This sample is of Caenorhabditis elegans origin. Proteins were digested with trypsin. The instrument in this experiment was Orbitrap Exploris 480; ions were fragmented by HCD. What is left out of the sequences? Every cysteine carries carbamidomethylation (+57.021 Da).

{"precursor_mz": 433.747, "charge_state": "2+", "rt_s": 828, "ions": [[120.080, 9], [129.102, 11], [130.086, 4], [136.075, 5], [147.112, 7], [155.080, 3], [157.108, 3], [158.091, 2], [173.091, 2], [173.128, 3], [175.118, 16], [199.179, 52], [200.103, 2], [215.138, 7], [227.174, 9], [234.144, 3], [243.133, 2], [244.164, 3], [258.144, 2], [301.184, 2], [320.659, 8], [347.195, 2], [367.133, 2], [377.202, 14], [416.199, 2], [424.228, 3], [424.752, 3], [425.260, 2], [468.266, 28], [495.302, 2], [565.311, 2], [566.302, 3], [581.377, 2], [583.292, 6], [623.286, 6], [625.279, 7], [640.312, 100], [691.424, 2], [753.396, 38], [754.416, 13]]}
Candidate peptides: {"ILGDGHVR": "very strong"}
Chemical formula: C37H63N13O11; Theoretical neutral mass: 865.4770 Da; Bond coverage: 5 of 7; Species: Caenorhabditis elegans; Neutral mass: 865.479 Da; Residues the ladder does not order: G5-V7
Ion assignments:
m/z 157.108: y1-H2O
m/z 158.091: y1-NH3
m/z 175.118: y1
m/z 199.179: a2
m/z 227.174: b2
m/z 320.659: y6(2+)
m/z 367.133: int GDGH
m/z 377.202: y7(2+)
m/z 468.266: y4
m/z 583.292: y5
m/z 623.286: y6-NH3
m/z 640.312: y6
m/z 753.396: y7